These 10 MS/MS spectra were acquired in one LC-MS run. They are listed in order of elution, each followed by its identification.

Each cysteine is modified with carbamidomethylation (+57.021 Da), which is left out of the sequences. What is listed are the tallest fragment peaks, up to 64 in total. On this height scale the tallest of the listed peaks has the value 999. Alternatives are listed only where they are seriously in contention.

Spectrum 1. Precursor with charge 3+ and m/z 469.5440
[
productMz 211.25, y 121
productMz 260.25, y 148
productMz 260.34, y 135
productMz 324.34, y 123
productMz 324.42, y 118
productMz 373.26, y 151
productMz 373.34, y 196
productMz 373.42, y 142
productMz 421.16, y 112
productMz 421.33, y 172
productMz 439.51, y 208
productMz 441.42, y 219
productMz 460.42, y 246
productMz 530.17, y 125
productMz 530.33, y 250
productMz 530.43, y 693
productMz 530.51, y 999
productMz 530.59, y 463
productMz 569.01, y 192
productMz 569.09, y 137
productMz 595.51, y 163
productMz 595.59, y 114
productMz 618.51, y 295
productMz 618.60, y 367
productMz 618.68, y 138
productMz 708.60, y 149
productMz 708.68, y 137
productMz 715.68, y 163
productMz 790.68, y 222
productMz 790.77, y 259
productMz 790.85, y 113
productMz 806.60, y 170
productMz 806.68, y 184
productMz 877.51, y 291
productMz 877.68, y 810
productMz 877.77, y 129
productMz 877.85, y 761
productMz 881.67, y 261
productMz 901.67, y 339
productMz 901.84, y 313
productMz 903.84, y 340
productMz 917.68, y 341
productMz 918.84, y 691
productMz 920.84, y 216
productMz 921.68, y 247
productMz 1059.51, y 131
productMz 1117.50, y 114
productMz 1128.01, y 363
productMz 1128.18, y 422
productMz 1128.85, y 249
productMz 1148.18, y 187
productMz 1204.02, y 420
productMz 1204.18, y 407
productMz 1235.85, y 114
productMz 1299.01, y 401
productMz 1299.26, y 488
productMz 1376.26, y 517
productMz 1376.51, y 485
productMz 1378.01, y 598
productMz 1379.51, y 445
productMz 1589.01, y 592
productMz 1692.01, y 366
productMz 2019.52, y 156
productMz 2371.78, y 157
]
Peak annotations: 439.51 -> b8++, 530.51 -> y4+, 715.68 -> y6+, 806.68 -> b7+, 877.68 -> b8+
Peptide candidates:
1. DYANIDNAPEER | 90%
Calculated mass: 1405.6110 Da; Matched intensity: 13%

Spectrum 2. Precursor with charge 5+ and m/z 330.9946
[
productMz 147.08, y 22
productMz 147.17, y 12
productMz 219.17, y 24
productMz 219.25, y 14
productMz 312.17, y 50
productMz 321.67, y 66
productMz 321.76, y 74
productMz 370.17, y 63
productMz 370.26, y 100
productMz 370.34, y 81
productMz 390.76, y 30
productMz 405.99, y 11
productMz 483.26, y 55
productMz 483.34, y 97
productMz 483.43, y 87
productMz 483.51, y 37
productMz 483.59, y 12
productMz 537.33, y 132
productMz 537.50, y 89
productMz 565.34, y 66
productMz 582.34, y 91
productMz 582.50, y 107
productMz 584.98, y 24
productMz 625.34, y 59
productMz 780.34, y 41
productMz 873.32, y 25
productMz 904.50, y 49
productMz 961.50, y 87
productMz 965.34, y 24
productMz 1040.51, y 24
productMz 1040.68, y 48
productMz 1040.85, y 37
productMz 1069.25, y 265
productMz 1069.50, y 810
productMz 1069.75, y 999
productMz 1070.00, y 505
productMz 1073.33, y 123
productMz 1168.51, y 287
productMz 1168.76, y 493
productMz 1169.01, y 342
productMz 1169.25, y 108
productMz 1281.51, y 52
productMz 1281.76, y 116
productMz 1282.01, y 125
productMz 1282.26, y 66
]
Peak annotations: 147.08 -> y1+, 370.26 -> b3+, 483.34 -> b4+, 565.34 -> b5-NH3+, 582.34 -> b5+ or b10++, 584.98 -> y10++, 1069.75 -> y9+, 1168.76 -> y10+, 1282.01 -> y11+
Peptide candidates:
1. RVNLVNKPELGHFK | 90%
Calculated mass: 1649.9366 Da; Matched intensity: 33%

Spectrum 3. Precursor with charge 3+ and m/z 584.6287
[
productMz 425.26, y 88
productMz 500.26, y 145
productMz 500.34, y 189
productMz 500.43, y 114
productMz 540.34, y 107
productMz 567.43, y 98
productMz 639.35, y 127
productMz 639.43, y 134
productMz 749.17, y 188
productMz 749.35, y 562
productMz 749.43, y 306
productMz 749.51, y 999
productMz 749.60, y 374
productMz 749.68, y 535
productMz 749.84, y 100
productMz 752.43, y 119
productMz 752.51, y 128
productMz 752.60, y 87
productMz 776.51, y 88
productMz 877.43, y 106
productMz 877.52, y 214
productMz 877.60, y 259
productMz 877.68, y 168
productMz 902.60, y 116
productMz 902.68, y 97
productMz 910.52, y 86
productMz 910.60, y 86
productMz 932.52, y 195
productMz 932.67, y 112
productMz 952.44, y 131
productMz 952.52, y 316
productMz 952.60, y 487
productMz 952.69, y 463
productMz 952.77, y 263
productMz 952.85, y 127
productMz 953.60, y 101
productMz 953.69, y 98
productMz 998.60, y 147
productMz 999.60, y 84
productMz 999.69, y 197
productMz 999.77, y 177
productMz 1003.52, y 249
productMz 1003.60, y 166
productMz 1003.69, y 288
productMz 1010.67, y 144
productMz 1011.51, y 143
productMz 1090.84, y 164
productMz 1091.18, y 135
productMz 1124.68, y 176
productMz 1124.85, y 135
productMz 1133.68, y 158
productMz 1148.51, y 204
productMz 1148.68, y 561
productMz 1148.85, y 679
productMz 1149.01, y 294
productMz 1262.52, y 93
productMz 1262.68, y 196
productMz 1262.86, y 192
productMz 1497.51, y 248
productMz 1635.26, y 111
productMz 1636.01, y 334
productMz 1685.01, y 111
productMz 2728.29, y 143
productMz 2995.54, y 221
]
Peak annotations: 425.26 -> y3+, 749.51 -> y6+, 776.51 -> b7+, 877.60 -> y8+, 932.52 -> b9+, 1003.69 -> b10+, 1090.84 -> y10+, 1262.68 -> y12+
Peptide candidates:
1. EFNVATNVGAPQVSYR | 90%
Calculated mass: 1750.8638 Da; Matched intensity: 17%

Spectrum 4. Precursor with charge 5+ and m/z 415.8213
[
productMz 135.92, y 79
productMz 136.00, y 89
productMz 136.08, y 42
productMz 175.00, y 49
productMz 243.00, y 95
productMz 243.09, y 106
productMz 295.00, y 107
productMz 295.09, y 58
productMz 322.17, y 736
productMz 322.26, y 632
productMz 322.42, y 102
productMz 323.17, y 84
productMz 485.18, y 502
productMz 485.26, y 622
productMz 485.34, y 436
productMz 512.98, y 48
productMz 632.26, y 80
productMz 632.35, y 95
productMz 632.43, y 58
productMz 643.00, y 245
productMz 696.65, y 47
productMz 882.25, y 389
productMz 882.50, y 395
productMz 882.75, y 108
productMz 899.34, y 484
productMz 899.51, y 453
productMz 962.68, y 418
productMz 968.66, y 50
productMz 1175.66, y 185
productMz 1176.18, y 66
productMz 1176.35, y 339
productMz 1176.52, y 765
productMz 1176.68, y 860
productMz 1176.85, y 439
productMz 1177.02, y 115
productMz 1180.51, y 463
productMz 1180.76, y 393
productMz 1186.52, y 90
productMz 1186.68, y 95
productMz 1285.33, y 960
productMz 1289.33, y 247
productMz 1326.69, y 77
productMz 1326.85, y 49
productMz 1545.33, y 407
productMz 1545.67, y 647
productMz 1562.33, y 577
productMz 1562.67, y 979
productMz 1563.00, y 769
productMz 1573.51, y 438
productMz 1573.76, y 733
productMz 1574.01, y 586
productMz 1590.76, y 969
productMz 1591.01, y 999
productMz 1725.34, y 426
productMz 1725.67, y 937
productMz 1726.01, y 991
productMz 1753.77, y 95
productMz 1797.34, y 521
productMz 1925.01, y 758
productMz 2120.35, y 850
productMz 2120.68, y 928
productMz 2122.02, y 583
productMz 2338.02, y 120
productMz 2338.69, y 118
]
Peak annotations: 136.00 -> Imm-Y, 175.00 -> y1+, 243.09 -> y3++, 322.17 -> y2+, 485.26 -> y3+, 632.35 -> y4+, 899.34 -> b7+, 1176.68 -> y8+, 1591.01 -> b12+, 1753.77 -> b13+
Peptide candidates:
1. HKPFFNKYRPQFYFR | 90%
Calculated mass: 2074.0690 Da; Matched intensity: 16%

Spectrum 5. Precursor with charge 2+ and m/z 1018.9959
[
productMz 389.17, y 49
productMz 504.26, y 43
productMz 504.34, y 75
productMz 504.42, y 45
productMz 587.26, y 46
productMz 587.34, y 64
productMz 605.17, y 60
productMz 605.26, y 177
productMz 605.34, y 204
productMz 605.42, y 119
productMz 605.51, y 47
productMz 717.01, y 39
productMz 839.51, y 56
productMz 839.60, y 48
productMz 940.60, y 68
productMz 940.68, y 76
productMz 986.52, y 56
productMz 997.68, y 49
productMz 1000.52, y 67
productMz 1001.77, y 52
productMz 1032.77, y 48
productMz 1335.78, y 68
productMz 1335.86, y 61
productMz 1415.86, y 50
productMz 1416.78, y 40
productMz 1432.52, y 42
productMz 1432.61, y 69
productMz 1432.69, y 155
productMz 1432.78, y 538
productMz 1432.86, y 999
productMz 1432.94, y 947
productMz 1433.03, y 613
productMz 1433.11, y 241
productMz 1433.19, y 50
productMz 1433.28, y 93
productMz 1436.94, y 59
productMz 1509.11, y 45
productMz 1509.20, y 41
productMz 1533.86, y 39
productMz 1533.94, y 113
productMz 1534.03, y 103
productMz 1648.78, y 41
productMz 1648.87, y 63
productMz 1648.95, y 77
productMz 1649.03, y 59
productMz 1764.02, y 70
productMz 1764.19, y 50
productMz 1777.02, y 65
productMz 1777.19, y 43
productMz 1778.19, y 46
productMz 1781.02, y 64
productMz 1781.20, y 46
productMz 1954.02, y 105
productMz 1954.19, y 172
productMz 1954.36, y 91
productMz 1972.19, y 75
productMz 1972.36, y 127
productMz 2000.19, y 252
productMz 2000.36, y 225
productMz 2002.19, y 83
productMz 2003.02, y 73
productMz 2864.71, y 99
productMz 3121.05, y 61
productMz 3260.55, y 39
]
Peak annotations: 389.17 -> b3+, 504.34 -> b4+, 587.34 -> b5-H2O+, 605.34 -> b5+, 717.01 -> y13++, 839.51 -> y7+, 940.68 -> y8+, 1335.78 -> y12+, 1415.86 -> y13-NH3+, 1416.78 -> y13-NH3+ isotope, 1432.86 -> y13+, 1533.94 -> y14+, 1648.95 -> y15+, 1777.02 -> y16+
Peptide candidates:
1. M(ox)LQDTPPNIATSEYLAEK | 90%
Calculated mass: 2035.9772 Da; Matched intensity: 25%

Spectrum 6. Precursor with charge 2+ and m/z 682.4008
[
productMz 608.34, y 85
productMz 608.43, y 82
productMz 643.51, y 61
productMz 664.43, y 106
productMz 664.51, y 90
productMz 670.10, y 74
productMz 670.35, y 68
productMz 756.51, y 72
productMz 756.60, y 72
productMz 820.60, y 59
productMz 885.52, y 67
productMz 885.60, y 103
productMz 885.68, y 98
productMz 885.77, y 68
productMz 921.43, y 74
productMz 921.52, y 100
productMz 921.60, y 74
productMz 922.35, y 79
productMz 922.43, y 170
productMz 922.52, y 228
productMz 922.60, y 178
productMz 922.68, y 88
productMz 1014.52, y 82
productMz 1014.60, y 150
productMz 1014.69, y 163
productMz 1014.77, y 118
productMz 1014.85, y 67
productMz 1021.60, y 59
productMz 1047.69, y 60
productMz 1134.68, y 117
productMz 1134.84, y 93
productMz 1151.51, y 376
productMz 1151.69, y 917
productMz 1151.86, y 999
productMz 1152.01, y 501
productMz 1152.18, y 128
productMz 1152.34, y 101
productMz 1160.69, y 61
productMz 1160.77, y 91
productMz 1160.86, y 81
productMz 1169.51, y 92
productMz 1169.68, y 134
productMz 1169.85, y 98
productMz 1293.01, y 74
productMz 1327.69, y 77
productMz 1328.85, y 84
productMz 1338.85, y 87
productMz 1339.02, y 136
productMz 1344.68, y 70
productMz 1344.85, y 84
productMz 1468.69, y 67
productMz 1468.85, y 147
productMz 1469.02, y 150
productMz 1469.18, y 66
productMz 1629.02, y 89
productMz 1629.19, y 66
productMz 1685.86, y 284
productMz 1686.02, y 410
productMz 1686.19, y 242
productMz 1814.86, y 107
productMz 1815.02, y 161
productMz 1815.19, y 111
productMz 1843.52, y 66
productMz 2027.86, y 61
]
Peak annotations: 608.34 -> b5+, 643.51 -> y6+, 756.51 -> y7+, 820.60 -> b7+, 885.60 -> y8+, 1014.69 -> y9+, 1047.69 -> b9+, 1134.68 -> y10-NH3+, 1151.86 -> y10+, 1160.77 -> b10+
Peptide candidates:
1. IVHEELVNILGK | 90%
Calculated mass: 1362.7871 Da; Matched intensity: 20%

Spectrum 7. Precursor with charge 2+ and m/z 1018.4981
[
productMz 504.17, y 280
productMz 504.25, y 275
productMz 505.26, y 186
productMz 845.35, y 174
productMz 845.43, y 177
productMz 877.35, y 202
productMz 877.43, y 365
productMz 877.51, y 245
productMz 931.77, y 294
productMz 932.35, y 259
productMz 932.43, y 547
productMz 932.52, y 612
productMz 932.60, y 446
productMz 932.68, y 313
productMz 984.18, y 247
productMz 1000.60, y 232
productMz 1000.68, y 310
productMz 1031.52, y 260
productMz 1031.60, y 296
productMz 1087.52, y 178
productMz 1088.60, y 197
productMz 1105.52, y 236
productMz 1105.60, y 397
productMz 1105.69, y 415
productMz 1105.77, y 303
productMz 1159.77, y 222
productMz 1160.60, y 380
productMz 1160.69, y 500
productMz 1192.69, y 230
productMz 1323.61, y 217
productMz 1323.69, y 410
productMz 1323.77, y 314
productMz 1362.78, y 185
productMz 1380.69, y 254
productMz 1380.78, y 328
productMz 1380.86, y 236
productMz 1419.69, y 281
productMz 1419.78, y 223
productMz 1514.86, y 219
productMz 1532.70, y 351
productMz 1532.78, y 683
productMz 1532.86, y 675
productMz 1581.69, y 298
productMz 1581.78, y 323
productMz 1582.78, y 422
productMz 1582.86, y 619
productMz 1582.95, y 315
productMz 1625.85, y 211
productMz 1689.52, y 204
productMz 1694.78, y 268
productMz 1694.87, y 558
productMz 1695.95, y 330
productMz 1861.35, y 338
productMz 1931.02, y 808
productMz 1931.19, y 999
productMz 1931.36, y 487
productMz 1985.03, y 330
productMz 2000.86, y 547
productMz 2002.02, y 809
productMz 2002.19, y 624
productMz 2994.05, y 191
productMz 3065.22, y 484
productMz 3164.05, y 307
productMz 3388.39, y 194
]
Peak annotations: 504.17 -> y4+, 877.43 -> b8+, 1087.52 -> b10-H2O+, 1088.60 -> b10-NH3+, 1105.69 -> b10+, 1159.77 -> y10+, 1192.69 -> b11+, 1362.78 -> y12-NH3+, 1419.69 -> b13+, 1514.86 -> b14-H2O+, 1532.78 -> b14+, 1581.78 -> y14+, 1694.87 -> y15+, 1695.95 -> y15+ isotope
Peptide candidates:
1. NNIIDSGYEVSNLINENK | 90%
Calculated mass: 2034.9858 Da; Matched intensity: 20%

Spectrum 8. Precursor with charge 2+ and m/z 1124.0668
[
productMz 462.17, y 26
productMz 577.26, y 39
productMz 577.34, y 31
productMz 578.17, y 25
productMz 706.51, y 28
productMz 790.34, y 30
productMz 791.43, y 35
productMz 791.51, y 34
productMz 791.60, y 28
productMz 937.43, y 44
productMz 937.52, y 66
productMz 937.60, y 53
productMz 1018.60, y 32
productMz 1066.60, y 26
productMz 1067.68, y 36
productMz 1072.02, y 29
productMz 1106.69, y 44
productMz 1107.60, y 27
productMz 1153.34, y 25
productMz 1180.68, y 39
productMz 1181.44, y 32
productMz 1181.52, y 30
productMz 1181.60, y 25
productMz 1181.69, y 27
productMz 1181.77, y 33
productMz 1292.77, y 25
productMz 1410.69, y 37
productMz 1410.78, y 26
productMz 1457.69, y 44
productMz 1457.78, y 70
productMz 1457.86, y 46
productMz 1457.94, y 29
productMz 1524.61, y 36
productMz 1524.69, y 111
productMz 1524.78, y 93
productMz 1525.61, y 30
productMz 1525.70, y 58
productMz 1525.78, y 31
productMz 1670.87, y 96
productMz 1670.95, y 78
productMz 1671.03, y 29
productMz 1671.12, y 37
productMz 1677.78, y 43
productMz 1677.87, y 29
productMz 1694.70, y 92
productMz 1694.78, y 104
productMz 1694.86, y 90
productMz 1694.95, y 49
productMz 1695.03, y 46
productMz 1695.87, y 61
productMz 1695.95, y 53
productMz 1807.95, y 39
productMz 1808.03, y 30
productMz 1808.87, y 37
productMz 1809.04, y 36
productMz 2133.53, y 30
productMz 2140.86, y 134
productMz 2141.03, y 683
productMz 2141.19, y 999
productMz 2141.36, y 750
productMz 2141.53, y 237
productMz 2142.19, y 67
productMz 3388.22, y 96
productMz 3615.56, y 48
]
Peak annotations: 462.17 -> y4+, 577.26 -> y5+, 706.51 -> b7-NH3+, 790.34 -> y7+, 937.52 -> y8+, 1066.60 -> y9+, 1067.68 -> b10+, 1180.68 -> y10+, 1181.77 -> b11+, 1292.77 -> b12-H2O+, 1457.78 -> b13+, 1524.69 -> y13+, 1670.87 -> b15+, 1677.78 -> y15-NH3+, 1694.78 -> y15+, 1807.95 -> y16+
Peptide candidates:
1. LVNIIGLDTQNEFNVDNNSK | 90%
Calculated mass: 2246.1179 Da; Matched intensity: 15%

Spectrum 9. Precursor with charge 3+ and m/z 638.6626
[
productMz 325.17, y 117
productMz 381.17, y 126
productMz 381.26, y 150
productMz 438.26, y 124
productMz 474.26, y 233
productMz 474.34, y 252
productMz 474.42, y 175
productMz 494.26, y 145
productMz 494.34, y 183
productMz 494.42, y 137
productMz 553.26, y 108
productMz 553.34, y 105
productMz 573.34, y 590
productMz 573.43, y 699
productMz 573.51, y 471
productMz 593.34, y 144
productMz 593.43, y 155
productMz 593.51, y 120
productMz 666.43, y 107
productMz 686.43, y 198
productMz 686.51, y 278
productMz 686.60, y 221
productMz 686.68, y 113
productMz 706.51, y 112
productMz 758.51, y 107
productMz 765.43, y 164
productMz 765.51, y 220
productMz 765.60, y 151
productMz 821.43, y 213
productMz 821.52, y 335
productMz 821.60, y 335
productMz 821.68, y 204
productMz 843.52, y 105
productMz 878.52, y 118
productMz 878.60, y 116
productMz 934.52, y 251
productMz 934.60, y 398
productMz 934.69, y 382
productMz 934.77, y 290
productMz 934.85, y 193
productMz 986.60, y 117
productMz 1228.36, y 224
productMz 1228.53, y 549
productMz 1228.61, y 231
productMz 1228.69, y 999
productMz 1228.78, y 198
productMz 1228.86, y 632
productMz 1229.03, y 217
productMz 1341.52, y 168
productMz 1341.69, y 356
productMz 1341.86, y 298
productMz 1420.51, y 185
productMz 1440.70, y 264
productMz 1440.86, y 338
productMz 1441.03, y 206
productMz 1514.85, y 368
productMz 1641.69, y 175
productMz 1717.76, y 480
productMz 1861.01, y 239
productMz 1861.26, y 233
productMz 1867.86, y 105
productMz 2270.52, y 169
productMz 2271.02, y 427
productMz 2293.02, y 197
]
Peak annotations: 474.34 -> y3+, 494.26 -> y8++, 573.43 -> y4+, 686.51 -> y5+, 765.51 -> y13++, 986.60 -> y8+, 1228.69 -> b12+, 1341.69 -> b13+, 1440.86 -> b14+
Peptide candidates:
1. ALEASDNNIDNAIVWLR | 90%
Calculated mass: 1912.9643 Da; Matched intensity: 21%

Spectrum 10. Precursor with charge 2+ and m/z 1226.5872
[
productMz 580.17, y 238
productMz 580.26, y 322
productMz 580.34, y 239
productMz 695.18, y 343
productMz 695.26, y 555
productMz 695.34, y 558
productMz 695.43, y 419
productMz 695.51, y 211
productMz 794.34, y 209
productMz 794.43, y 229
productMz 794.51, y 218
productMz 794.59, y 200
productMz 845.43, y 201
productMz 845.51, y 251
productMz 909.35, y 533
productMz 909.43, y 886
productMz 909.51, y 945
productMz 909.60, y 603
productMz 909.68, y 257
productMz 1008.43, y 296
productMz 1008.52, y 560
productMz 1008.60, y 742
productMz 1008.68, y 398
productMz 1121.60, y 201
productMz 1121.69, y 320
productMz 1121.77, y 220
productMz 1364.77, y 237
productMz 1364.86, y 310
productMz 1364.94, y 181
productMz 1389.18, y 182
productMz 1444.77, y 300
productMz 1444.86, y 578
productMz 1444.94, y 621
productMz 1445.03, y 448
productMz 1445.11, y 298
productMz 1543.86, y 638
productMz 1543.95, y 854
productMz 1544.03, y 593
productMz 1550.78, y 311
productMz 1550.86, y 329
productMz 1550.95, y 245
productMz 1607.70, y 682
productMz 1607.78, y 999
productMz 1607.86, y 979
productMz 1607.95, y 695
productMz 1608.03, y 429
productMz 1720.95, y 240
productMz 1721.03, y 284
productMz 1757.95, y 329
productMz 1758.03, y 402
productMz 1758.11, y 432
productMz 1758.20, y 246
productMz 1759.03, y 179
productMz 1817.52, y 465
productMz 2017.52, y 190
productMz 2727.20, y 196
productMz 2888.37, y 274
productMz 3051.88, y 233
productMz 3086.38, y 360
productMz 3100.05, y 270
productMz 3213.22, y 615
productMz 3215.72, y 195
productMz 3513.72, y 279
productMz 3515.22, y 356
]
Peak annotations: 580.26 -> y5+, 695.34 -> y6+, 794.43 -> y7+, 845.51 -> b8+, 909.51 -> y8+, 1008.60 -> y9+, 1121.69 -> y10+, 1364.86 -> y12+, 1444.94 -> b14+, 1543.95 -> b15+, 1550.86 -> y14+, 1607.78 -> y15+, 1721.03 -> y16+, 1758.11 -> b17+
Peptide candidates:
1. AAAIIEYLGGEENIVDVDSCASR | 90%
Calculated mass: 2451.1588 Da; Matched intensity: 28%

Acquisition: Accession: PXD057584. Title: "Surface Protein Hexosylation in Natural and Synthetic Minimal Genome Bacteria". Species in the dataset: Mycoplasmoides genitalium G37 and Mycoplasma mycoides subsp. capri str. GM12. The study tests whether the surface protein hexosylation system, which uses hexoses cleaved from exogenous oligosaccharides, is conserved in minimal-genome mycoplasmas, including the synthetic minimal bacterium JCVI-Syn3A. Membrane-enriched proteins were digested and analysed by LC-MS/MS to find hexosylated peptides and sites. Recorded for this sample: strain: JCVI-Syn3A; material: membrane-enriched cell fraction; genotype: synthetic minimal genome; medium: SP4 medium with 3 mg/mL maltose; time: stationary phase; extract: trypsin/Lys-C digest, C18 cleanup. The protease used was trypsin. Spectrometer: LTQ Orbitrap Velos Pro. MS2 resolution: low (0.5 m/z tolerance).